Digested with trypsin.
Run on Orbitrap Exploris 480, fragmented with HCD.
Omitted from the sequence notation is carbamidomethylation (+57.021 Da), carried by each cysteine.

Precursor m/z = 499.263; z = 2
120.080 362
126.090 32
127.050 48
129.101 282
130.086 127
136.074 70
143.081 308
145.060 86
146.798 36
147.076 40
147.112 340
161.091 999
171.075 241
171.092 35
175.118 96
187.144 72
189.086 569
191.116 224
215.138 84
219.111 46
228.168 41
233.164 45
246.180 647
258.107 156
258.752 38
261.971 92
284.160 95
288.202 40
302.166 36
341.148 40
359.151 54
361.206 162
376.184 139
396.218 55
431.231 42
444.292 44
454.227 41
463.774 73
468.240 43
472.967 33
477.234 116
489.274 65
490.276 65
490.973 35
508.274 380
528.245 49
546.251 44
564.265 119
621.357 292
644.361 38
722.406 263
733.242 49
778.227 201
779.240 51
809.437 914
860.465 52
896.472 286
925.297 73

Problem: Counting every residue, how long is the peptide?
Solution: Residue count: 9.

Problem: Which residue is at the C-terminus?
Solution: Lysine (K)

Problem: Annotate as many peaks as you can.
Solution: 120.080: immonium F | 129.101: y1-H2O | 130.086: y1-NH3 | 147.112: y1 | 161.091: a2 | 171.075: b2-H2O | 187.144: int TL-CO | 189.086: b2 | 215.138: int TL | 228.168: y2-H2O | 246.180: y2 | 258.107: b3-H2O | 359.151: b4-H2O | 361.206: y3 | 376.184: int LFD | 396.218: y7-H2O 2+ | 477.234: int TLFD | 508.274: y4 | 621.357: y5 | 722.406: y6 | 809.437: y7 | 896.472: y8

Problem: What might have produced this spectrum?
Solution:
* TSSTLFDVK, 99%

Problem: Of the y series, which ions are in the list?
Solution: y1, y2, y3, y4, y5, y6, y7 and y8.

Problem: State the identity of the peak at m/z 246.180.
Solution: The peak at m/z 246.180 is assigned to y2, which represents the last 2 residues (VK), charge 1+.

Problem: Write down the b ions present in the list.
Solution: b2.

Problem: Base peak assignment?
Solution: The signal at m/z 161.091 is annotated a2: the first 2 residues (TS), charge 1+, minus CO.